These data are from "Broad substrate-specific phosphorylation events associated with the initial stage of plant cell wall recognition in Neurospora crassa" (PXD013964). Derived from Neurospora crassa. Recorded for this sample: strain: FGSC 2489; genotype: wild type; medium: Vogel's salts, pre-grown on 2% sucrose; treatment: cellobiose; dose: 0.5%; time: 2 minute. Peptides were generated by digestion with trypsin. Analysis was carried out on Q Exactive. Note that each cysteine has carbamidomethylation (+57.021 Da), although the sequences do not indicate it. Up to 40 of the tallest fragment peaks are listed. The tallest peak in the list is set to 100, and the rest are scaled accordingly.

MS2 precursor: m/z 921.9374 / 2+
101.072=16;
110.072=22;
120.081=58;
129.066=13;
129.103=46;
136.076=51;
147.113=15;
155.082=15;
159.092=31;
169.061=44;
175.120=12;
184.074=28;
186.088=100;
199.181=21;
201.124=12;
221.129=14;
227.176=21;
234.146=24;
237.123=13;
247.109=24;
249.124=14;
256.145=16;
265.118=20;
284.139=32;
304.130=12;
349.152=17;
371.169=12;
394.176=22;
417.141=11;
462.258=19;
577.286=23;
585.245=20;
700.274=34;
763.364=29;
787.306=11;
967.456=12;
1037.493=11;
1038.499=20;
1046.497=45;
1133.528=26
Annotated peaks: y1 +K (147.113); y2 +S (234.146); y4 +DI (462.258); y5 +D (577.286); y6 +W (763.364); y8 +PW (1046.497); y9 +S (1133.528); b2 +GQ (186.088); b3 +Y (349.152); y1-H2O (129.103); b2-NH3 (169.061); int LS (201.124); int TF-CO (221.129); int YT-CO (237.123); int YT-H2O (247.109); int TF (249.124); int PW-CO (256.145); int YT (265.118); int PW (284.139); int WDD (417.141); int PWWD (585.245); int PWWDD (700.274); Q immonium (101.072); F immonium (120.081); Y immonium (136.076); W immonium (159.092)
Leading candidate: GQYTFLSPWWDDISK
Confidence: 0.99
Molecular formula: C88H119N19O25 | Theoretical neutral mass: 1841.8625 Da | Precursor mass error: -1.2 ppm | Cleavages seen: 9 of 14 | Measured neutral mass: 1841.860 Da | Residues whose order the peaks leave open: G1-Q2, T4-L6, P8-W9, D12-I13